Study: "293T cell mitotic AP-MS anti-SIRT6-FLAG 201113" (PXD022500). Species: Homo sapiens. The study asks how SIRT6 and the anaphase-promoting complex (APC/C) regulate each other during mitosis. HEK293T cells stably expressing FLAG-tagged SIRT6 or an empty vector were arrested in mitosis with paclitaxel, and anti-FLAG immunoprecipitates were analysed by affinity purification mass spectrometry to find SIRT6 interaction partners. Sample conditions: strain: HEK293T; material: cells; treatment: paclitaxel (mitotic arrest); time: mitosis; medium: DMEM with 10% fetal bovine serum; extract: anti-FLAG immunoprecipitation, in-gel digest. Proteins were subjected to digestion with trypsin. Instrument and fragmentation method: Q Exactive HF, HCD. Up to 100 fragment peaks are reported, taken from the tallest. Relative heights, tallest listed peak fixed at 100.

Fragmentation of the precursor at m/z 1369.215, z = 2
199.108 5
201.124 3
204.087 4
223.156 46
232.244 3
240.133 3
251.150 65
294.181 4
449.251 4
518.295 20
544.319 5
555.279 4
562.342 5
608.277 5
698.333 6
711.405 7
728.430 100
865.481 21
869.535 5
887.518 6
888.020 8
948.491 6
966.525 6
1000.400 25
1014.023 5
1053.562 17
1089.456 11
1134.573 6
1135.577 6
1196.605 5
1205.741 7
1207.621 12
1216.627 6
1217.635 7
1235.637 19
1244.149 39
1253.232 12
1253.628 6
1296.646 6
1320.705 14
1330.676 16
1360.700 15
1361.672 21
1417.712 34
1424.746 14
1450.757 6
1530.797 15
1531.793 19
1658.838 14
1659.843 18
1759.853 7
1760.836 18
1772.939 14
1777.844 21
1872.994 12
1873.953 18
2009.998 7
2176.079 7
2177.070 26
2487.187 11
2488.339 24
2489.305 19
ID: HLPTISSETLQLSNYSTHPIGNLSK - confident
PTMs: none | Elemental formula: C120H193N33O40 | Share of listed intensity explained: 63% | Bonds covered: 14 of 24 | Protein match: Mediator of RNA polymerase II transcription subunit 14 (MED14, O60244) | Location: 511-535 | Species: Homo sapiens | Measured neutral mass: 2736.415 Da
Assigned peaks:
- int(PT), 199.108
- int(IS), 201.124
- a2, 223.156
- b2, 251.150
- b4, 449.251
- y5, 518.295
- b5-H2O, 544.319
- b5, 562.342
- y7-NH3, 711.405
- y7, 728.430
- y8, 865.481
- b9-H2O, 948.491
- y9, 966.525
- y10, 1053.562
- b11, 1207.621
- y11, 1216.627
- y11 13C, 1217.635
- y23-NH3++, 1235.637
- y23++, 1244.149
- b12, 1320.705
- y12, 1330.676
- precursor-NH3++, 1360.700
- y13, 1417.712
- y14, 1530.797
- y14 13C, 1531.793
- y15, 1658.838
- y15 13C, 1659.843
- y17, 1872.994
- b18, 2009.998
- y20, 2176.079